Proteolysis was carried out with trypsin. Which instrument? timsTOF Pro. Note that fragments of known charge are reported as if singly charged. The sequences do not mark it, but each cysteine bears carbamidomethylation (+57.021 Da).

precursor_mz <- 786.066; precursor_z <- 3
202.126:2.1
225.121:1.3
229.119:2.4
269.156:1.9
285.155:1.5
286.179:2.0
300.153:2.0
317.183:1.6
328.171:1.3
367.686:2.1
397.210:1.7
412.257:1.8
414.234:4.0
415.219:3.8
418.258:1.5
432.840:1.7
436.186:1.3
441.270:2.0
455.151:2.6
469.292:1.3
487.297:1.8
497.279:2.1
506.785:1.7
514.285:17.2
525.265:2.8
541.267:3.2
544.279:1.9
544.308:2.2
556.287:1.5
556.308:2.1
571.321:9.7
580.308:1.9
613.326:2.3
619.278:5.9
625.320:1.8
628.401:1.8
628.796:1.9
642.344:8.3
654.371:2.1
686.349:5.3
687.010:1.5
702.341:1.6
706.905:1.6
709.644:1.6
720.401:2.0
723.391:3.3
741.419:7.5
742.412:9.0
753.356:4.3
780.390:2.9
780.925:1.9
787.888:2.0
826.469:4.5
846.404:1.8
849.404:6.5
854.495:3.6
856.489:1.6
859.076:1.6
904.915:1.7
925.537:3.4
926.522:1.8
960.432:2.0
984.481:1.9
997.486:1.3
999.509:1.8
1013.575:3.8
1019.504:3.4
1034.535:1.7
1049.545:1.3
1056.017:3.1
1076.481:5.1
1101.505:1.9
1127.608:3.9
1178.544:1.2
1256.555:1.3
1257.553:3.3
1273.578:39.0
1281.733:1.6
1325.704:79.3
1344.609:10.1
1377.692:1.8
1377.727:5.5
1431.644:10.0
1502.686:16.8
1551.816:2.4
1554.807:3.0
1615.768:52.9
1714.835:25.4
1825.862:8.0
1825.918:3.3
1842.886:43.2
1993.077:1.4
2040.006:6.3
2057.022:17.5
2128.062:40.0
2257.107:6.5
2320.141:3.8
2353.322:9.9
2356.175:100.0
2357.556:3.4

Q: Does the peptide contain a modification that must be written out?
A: Yes - hydroxyisobutyrylation on K4.

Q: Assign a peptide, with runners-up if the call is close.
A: VEAK(hib)QVLASAPTDNNLCHFR
Probability: 90%

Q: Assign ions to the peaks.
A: precursor = 2356.175; y14 = 1615.768; y16 = 1842.886; y18 = 2128.062; y10 = 1273.578; y15 = 1714.835; y17 = 2057.022; b4 = 514.285; y13 = 1502.686; y11 = 1344.609; y12 = 1431.644; b5 = 642.344; y16-NH3 = 1825.862; b6 = 741.419; y15-NH3²⁺ = 849.404; y19 = 2257.107; y17-NH3 = 2040.006; y4 = 619.278; y17³⁺ = 686.349; int. AK(hib)Q = 414.234; int. EAK(hib) = 415.219; b7 = 854.495; b8 = 925.537; y18-NH3²⁺ = 1056.017; precursor-NH3³⁺ = 780.390; b2 = 229.119; b3 = 300.153; b5-NH3 = 625.320; y6 = 846.404; int. QVLA = 412.257; int. EAK(hib)-H2O = 397.210; b9²⁺ = 506.785; y10-NH3 = 1256.555